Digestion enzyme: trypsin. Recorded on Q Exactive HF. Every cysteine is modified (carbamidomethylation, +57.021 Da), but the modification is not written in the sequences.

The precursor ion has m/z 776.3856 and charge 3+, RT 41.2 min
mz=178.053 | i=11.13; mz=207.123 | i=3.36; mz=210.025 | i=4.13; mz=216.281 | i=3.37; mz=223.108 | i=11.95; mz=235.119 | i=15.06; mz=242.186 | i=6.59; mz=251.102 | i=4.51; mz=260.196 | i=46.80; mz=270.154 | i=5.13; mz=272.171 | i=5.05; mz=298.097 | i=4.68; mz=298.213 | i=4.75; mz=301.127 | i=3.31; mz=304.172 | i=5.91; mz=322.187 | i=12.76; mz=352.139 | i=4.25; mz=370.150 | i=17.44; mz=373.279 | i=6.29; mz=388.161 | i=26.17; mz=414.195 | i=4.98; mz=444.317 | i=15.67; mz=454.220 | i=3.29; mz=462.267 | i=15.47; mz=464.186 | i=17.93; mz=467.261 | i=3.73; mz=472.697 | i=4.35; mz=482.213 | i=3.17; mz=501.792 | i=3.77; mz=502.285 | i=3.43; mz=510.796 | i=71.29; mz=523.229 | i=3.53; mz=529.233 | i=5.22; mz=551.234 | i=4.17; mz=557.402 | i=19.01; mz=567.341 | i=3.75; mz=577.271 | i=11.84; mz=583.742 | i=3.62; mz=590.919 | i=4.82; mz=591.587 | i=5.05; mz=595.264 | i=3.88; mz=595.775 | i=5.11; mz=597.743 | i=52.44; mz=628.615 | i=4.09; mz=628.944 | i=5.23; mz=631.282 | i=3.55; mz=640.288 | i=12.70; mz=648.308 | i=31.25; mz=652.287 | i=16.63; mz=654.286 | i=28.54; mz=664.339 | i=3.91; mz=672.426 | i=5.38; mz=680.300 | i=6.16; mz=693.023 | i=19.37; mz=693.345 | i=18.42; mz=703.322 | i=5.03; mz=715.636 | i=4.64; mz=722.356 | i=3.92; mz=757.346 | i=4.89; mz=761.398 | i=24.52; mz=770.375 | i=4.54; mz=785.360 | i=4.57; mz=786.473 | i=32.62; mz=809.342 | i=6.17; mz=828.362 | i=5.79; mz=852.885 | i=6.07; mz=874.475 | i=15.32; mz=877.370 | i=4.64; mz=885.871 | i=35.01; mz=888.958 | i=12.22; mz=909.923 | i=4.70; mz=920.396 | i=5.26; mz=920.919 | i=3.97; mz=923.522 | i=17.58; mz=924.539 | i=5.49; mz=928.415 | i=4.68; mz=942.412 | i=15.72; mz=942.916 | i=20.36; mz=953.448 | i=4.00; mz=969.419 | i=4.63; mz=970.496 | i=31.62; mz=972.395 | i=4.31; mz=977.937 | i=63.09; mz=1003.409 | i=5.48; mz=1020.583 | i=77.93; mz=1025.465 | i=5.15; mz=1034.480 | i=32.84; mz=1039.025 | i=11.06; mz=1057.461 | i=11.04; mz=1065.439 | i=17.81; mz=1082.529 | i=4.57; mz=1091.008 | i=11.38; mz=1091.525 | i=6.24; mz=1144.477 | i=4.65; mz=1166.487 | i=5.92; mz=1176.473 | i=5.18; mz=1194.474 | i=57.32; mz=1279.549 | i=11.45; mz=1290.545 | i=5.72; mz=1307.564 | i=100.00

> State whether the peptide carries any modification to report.
Nope.

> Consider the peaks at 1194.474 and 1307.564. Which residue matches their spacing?
The distance between the peaks is 113.090, which fits the residue mass of leucine or isoleucine (L/I), 113.084.

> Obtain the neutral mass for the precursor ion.
The calculation (m/z − 1.00728) × 3 returns 2326.135 Da.

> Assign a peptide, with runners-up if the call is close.
YSHYNERDEIPHNDIALLK
Estimated probability: 0.99

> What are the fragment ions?
b10	1307.564
y9	1020.583
y9^2	510.796
b16^2	977.937
b9	1194.474
b9^2	597.743
y2	260.196
b14^2	885.871
b17^2	1034.480
y7	786.473
y16^2	970.496
int(PHNDIA)	648.308
b10^2	654.286
b3	388.161
b15^2 13C	942.916
y17^3	693.023
y5	557.402
int(PHND)	464.186
b8	1065.439
y8	923.522
b3-H2O	370.150
b15^2	942.412
y4	444.317
y8^2	462.267
int(PH)	235.119
y15^2	888.958
a2	223.108
int(PHNDI)	577.271
b18^2	1091.008
y17^2	1039.025
y2-H2O	242.186
y3	373.279
a9	1166.487
b13^2	828.362
b10-NH3	1290.545
y6	672.426
b9-H2O	1176.473
b17-H2O^2	1025.465
int(NDIA)	414.195
int(IAL)	298.213
b14-NH3^2	877.370
b16-NH3^2	969.419
y18^2	1082.529
precursor-H2O^3	770.375
b2	251.102
y9-H2O^2	501.792
y10^2	567.341
y9-NH3^2	502.285
int(PH-CO)	207.123
int(HY)	301.127